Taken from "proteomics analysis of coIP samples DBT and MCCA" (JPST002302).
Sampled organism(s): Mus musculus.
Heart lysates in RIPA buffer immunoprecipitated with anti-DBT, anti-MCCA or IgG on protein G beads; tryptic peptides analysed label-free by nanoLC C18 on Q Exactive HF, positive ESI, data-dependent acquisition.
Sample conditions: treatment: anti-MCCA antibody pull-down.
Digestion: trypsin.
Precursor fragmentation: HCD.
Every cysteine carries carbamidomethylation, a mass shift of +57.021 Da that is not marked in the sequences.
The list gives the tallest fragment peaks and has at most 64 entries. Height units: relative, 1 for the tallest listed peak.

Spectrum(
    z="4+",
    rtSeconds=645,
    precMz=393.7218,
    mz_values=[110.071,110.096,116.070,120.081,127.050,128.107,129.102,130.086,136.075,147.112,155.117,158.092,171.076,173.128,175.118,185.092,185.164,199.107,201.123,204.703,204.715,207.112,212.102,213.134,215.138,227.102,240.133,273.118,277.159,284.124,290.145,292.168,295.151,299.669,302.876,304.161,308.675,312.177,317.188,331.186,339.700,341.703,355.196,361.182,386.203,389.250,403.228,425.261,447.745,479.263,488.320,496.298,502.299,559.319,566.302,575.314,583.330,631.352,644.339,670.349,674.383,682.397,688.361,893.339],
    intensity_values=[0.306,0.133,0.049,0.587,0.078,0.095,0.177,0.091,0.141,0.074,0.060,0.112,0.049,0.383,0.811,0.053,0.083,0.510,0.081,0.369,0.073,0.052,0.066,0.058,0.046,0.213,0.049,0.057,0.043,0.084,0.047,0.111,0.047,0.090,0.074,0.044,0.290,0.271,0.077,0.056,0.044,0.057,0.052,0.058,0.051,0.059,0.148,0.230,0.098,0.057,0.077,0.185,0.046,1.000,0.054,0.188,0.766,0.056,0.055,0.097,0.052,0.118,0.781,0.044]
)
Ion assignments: 110.071 imm H, 120.081 imm F, 155.117 b1, 158.092 y1-17, 175.118 y1, 213.134 y3^2+, 292.168 y5^2+, 295.151 y2-17, 312.177 y2, 331.186 b6^2+, 341.703 y6^2+, 355.196 y13^4+, 425.261 y3, 447.745 y8-17^2+, 496.298 y4, 566.302 y5-17, 583.330 y5, 644.339 b6-17, 682.397 y6
Peptide call: [Delta:H(2)C(2)]-KKGSSFQTVSALHR
Estimated confidence: tentative, 55%
Could also be: something unlisted - tentative, 45%
Observed mass: 1570.858 Da